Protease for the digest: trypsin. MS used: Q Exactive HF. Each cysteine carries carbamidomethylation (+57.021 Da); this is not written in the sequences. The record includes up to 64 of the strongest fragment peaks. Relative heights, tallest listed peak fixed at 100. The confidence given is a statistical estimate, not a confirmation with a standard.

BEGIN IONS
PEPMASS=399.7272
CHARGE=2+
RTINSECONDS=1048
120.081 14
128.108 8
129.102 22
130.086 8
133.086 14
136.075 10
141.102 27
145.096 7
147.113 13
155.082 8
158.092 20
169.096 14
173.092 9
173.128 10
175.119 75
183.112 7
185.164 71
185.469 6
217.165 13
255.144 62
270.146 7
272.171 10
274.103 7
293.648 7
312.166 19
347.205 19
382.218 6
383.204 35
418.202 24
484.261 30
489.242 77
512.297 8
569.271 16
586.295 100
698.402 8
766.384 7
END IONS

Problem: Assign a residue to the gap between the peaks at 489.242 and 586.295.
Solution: Gap: 97.053 | Match: proline (P) | Residue mass: 97.053

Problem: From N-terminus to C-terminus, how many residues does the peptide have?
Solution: 7 residues in total.

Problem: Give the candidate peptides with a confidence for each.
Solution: VIPANER
Match probability: 95%
Runners-up: none

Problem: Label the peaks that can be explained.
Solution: [(141.102, "int PA-CO"), (158.092, "y(1)-NH3"), (169.096, "int PA"), (175.119, "y(1)"), (185.164, "a(2)"), (293.648, "y(5)++"), (418.202, "y(3)"), (489.242, "y(4)"), (569.271, "y(5)-NH3"), (586.295, "y(5)")]